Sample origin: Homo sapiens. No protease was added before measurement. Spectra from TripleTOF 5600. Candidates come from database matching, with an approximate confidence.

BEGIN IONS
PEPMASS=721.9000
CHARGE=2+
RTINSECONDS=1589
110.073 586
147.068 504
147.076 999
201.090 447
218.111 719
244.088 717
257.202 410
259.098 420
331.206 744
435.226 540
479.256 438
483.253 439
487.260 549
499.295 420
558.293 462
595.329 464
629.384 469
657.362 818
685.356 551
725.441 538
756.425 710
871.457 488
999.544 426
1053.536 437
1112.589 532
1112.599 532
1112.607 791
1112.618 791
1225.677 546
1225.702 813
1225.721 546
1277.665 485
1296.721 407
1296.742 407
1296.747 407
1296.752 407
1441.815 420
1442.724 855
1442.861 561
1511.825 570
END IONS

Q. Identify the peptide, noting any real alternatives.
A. GKEATAVVDQILAQ
P(correct): 0.99

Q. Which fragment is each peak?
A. y1 (147.076); y2-NH3 (201.090); y2 (218.111); y3 (331.206); b5 (487.260); b6 (558.293); b7 (657.362); b8 (756.425); b9 (871.457); b10 (999.544); b11 (1112.599); b12 (1225.677); b13 (1296.721)

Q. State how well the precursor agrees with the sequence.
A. The error is +5.4 ppm, given a calculated m/z of 721.8961.

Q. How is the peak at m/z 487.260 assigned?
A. Peak at m/z 487.260, assigned b5: the first 5 residues (GKEAT), charge 1+.

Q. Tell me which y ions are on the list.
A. y1, y2 and y3.